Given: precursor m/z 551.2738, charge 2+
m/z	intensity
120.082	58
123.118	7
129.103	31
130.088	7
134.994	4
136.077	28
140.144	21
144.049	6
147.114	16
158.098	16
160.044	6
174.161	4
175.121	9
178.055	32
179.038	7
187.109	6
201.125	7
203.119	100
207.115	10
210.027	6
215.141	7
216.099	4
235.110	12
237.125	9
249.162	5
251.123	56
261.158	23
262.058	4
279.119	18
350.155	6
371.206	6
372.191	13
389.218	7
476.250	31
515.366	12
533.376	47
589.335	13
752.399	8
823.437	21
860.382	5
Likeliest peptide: FMAYLSQGGK - 0.99
Modifications: none | Molecular formula: C50H76N12O14S | Error: +0.5 ppm | Intensity explained: 55% | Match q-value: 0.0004 | Protein: Biotin--protein ligase (HLCS, P50747) | Species: Homo sapiens | Neutral mass: 1100.533 Da | Residues the ladder does not order: F1-M2
Peaks accounted for:
immonium F: 120.082
a2: 251.123
y5: 476.250
y1-18: 129.103
immonium Y: 136.077
y3: 261.158
y8: 823.437
b2: 279.119
y1: 147.114
y6: 589.335
y4-17: 372.191
int AY: 235.110
int AY-28: 207.115
y7: 752.399
y1-17: 130.088
y4: 389.218
int LS: 201.125
y4-18: 371.206
y2-17: 187.109
b3: 350.155
int SQ: 216.099

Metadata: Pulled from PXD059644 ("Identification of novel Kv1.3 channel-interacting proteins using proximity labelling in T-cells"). Taxon: Homo sapiens. Sample conditions: strain: Jurkat clone E6-1; material: cells; medium: RPMI-1640 with 10% FBS. Digested with trypsin. Tandem mass spectra were obtained on Q Exactive. Fragments with a clear isotope pattern were recalculated as singly charged ions.